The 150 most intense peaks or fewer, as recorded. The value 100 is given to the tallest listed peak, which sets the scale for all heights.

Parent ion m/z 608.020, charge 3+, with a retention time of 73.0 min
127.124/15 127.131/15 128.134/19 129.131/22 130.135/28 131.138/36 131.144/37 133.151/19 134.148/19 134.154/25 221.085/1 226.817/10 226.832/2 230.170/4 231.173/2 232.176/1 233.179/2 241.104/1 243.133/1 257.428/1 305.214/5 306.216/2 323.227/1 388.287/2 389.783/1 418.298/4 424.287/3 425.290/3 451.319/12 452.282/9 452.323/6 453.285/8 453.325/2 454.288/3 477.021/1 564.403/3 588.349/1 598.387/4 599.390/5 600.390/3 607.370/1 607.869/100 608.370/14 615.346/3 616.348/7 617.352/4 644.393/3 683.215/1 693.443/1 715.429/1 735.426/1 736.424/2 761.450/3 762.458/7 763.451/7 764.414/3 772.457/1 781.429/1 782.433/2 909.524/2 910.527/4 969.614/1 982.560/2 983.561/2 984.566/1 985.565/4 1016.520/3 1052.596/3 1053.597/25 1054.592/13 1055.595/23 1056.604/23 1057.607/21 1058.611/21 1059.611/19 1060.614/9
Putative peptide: (tmtpro)-LPEAGEDLELK(tmtpro), very high
PTMs: a TMTpro tag on the N-terminus and a TMTpro tag on K11
Formula: C69[13C]14H138N14[15N]4O26
Share of listed intensity explained: 41%
Bond coverage: 8 of 10
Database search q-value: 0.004
Observed mass: 1821.038 Da
Residues whose order the peaks leave open: P2-E3, E6-D7
Assignments: 131.144: reporter; 131.138: reporter; 130.135: reporter; 134.154: reporter; 129.131: reporter; 134.148: reporter; 133.151: reporter; 128.134: reporter; 127.131: reporter; 127.124: reporter; 451.319: y1; 452.323: y1 13C; 305.214: whole tag; 418.298: b1; 564.403: y2; 644.393: b3; 1016.520: b7; 453.325: y1 13C2; 306.216: whole tag 13C; 715.429: b4; 693.443: y3; 772.457: b5

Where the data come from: Peptides were produced with trypsin as the protease. Mass spectrometer: Orbitrap Fusion Lumos.